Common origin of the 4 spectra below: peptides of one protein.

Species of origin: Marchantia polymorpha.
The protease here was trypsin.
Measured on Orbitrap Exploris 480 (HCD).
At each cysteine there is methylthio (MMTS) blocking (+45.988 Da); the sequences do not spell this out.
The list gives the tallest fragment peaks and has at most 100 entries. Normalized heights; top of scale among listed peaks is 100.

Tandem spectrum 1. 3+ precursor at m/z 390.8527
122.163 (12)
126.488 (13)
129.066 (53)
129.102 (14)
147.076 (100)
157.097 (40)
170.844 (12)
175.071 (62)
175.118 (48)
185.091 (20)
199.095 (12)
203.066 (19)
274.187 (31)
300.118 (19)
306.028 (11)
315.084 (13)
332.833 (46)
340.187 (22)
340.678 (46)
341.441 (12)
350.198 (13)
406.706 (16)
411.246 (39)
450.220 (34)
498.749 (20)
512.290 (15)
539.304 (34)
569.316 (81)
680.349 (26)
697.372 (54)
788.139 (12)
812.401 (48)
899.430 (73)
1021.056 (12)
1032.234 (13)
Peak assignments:
175.12,y1 +R
274.19,y2 +V
411.25,y3 +H
512.29,y4 +T
569.32,y5 +G
697.37,y6 +Q
812.40,y7 +D
406.71,y7++
899.43,y8 +S
450.22,y8++
498.75,y9++ +P
332.83,y9+++
175.07,b2 +SS
680.35,y6-NH3
340.19,y6-H2O++
340.68,y6-NH3++
147.08,a2
157.10,int(SP-CO)
185.09,int(SP)
203.07,int(SD)
300.12,int(PSD)
Peptide: SSPSDQGTHVR
Estimated probability: 0.99

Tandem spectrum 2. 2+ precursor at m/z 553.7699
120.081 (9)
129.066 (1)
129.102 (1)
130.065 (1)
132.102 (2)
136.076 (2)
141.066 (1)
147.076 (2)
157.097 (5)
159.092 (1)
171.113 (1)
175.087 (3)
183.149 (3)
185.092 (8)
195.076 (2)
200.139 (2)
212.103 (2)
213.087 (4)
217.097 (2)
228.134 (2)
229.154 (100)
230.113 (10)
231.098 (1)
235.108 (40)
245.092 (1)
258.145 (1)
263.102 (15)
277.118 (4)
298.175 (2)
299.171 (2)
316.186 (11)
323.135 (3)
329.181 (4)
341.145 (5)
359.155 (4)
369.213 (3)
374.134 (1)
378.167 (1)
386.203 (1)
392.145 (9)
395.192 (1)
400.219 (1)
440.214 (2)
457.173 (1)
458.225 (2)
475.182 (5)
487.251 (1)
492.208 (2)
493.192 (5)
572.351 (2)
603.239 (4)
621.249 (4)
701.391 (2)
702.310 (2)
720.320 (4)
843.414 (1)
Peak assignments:
132.10,y1 +L
229.15,y2 +P
316.19,y3 +S
263.10,b2 +DF
392.15,b3 +E
493.19,b4 +T
621.25,b5 +Q
720.32,b6 +V
298.18,y3-H2O
369.21,y4-H2O
245.09,b2-H2O
374.13,b3-H2O
475.18,b4-H2O
603.24,b5-H2O
702.31,b6-H2O
235.11,a2
157.10,int(SP-CO)
171.11,int(VA)
185.09,int(SP)
200.14,int(QV-CO)
212.10,int(TQ-H2O)
213.09,int(ET-H2O)
228.13,int(QV)
230.11,int(TQ)
231.10,int(ET)
258.15,int(VAS)
277.12,int(FE)
299.17,int(QVA)
329.18,int(TQV)
341.15,int(ETQ-H2O)
359.16,int(ETQ)
378.17,int(FET)
386.20,int(QVAS)
400.22,int(TQVA)
458.23,int(ETQV)
120.08,F immonium
Peptide: DFETQVASPL
Estimated probability: 0.99

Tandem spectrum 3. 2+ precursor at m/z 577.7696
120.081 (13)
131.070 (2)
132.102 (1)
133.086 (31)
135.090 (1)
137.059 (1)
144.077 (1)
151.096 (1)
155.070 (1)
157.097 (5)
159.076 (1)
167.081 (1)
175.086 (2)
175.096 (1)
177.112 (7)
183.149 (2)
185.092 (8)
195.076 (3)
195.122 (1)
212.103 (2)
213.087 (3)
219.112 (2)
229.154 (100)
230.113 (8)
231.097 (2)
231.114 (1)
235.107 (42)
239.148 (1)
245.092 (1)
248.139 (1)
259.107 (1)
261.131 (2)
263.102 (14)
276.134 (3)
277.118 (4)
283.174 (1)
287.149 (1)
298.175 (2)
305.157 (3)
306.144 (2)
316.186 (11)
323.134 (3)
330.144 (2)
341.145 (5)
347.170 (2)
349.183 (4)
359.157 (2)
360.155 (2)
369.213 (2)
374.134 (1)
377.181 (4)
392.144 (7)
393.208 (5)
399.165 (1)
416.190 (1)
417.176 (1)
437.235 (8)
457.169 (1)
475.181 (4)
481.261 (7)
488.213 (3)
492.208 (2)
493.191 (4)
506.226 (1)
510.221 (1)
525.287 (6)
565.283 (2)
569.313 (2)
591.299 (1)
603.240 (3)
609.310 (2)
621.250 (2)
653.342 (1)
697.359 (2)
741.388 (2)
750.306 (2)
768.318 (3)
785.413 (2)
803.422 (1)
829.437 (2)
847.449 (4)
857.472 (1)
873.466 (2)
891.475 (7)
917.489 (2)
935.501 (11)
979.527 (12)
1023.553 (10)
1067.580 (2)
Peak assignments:
132.10,y1 +L
229.15,y2 +P
316.19,y3 +S
263.10,b2 +DF
392.14,b3 +E
493.19,b4 +T
621.25,b5 +Q
768.32,b6 +F
298.18,y3-H2O
369.21,y4-H2O
245.09,b2-H2O
374.13,b3-H2O
475.18,b4-H2O
603.24,b5-H2O
750.31,b6-H2O
235.11,a2
157.10,int(SP-CO)
159.08,int(AS)
167.08,int(SP-H2O)
185.09,int(SP)
212.10,int(TQ-H2O)
213.09,int(ET-H2O)
219.11,int(FA)
230.11,int(TQ)
231.10,int(ET)
248.14,int(QF-CO)
259.11,int(FE-H2O)
276.13,int(QF)
277.12,int(FE)
306.14,int(FAS)
341.15,int(ETQ-H2O)
347.17,int(QFA)
359.16,int(ETQ)
377.18,int(TQF)
506.23,int(FETQ)
120.08,F immonium
Peptide: DFETQFASPL
Estimated probability: 0.99

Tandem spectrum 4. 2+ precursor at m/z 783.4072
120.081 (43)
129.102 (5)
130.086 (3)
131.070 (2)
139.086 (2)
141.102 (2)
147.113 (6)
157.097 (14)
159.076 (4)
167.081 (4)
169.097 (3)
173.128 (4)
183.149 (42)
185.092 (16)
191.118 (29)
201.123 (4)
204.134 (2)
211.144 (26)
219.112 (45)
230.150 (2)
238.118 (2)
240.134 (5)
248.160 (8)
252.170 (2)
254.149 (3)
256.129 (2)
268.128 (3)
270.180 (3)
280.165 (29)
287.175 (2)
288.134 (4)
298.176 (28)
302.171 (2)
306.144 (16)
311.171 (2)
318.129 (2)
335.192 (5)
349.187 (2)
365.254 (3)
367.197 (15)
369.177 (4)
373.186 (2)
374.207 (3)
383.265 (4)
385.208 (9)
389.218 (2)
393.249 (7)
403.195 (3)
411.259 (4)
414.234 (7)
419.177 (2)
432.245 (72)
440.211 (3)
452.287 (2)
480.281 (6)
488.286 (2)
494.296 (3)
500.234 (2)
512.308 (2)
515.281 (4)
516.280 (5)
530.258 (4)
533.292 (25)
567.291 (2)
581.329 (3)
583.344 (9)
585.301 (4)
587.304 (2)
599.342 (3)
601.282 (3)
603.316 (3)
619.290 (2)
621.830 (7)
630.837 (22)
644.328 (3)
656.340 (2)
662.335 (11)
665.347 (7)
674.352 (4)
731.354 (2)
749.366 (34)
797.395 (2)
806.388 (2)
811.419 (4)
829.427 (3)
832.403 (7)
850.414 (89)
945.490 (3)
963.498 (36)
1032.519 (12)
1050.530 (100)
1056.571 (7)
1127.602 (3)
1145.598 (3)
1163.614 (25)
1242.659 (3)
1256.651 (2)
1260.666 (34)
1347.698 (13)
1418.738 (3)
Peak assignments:
147.11,y1 +K
248.16,y2 +T
335.19,y3 +S
432.25,y4 +P
533.29,y5 +T
662.34,y6 +E
749.37,y7 +S
850.41,y8 +T
963.50,y9 +I
1050.53,y10 +S
1163.61,y11 +L
1260.67,y12 +P
630.84,y12++
1347.70,y13 +S
674.35,y13++
1418.74,y14 +A
219.11,b2 +FA
306.14,b3 +S
403.20,b4 +P
516.28,b5 +L
603.32,b6 +S
129.10,y1-H2O
130.09,y1-NH3
230.15,y2-H2O
414.23,y4-H2O
515.28,y5-H2O
644.33,y6-H2O
731.35,y7-H2O
832.40,y8-H2O
945.49,y9-H2O
1032.52,y10-H2O
1145.60,y11-H2O
1242.66,y12-H2O
621.83,y12-H2O++
665.35,y13-H2O++
288.13,b3-H2O
585.30,b6-H2O
191.12,a2
488.29,a5
157.10,int(SP-CO)
159.08,int(AS)
167.08,int(SP-H2O)
173.13,int(LS-CO)
183.15,int(PL-CO)
185.09,int(SP)
201.12,int(LS)
211.14,int(PL)
238.12,int(ASP-H2O)
256.13,int(ASP)
280.17,int(SPL-H2O)
298.18,int(SPL)
302.17,int(SIT)
318.13,int(TSE)
385.21,int(SPLS)
411.26,int(PLSI)
419.18,int(TSET)
512.31,int(PLSIT)
599.34,int(PLSITS)
120.08,F immonium
Peptide: FASPLSITSETPSTK
Estimated probability: 0.99

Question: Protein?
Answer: Uncharacterized protein (AXG93_1823s1020, A0A176VWK6).